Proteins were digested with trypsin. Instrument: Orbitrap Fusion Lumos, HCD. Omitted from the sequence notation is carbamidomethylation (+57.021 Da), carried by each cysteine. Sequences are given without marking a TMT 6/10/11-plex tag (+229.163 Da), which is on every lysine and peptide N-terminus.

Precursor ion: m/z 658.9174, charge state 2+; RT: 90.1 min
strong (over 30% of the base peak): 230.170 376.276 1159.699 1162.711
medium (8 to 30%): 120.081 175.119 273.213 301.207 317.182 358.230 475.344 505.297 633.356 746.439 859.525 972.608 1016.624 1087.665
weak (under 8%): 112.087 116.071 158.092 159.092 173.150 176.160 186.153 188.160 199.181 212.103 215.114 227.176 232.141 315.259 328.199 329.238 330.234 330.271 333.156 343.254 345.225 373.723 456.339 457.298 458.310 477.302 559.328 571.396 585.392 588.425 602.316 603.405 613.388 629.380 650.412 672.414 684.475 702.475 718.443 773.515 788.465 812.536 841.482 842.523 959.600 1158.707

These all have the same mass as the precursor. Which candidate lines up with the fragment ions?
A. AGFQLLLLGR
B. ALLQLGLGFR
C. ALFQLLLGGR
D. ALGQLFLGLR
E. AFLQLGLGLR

Option A. A count of matched b and y ions gives 16 for A, 3 for B, 4 for C, 8 for D and 7 for E.

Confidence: almost certain
Ions assigned:
imm. R-NH3 112.087
imm. F 120.081
y1-NH3 158.092
y1 175.119
internal LL-CO 199.181
y2-NH3 215.114
internal LL 227.176
tag ion 230.170
y2 232.141
a1 273.213
b1 301.207
y3-NH3 328.199
a2 330.234
internal GFQ 333.156
y3 345.225
b2 358.230
y4 458.310
a3 477.302
b3 505.297
y5 571.396
b4 633.356
y6 684.475
a5 718.443
b5 746.439
y7 812.536
b6 859.525
y8 959.600
b7 972.608
y9 1016.624